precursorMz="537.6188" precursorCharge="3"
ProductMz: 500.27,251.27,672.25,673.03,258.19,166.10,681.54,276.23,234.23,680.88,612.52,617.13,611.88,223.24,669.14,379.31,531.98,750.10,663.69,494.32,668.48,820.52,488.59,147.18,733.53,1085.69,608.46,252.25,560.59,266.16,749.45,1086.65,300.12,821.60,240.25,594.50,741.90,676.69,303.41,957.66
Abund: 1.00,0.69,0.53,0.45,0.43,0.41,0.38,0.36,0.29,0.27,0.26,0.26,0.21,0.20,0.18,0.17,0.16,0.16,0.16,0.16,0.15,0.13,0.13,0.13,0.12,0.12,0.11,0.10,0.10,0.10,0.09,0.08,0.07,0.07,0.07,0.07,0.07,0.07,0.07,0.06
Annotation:
- y1, 147.18
- y2, 276.23
- y5, 733.53
- y6, 820.52
- y8^2, 560.59
- y9^2, 617.13
- y10^2, 680.88
- y11^2, 749.45
- y11^3, 500.27
- b2, 251.27
- b3, 379.31
- b10^2, 668.48
- y2-H2O, 258.19
- b2-NH3, 234.23
- a2, 223.24
- precursor-H2O^3, 531.98
- y6 13C, 821.60
Leading candidate: IHQLNK[Carbamidomethyl]SWRDEK
Match probability: 0.65
Close rivals: -
Neutral mass: 1609.835 Da

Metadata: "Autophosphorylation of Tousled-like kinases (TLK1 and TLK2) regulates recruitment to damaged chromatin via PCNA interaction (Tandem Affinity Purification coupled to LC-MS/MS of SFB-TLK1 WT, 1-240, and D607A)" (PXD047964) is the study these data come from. The biological source of the sample is Homo sapiens. The sample: strain: HEK293T; material: cells; treatment: tandem affinity purification with SFB-TLK1 bait; extract: streptavidin and S-protein affinity purified complexes. The protein sample was treated with trypsin for digestion. The instrument in this experiment was Orbitrap Fusion Lumos. Fragment masses are of low resolution, good to about 0.5 m/z.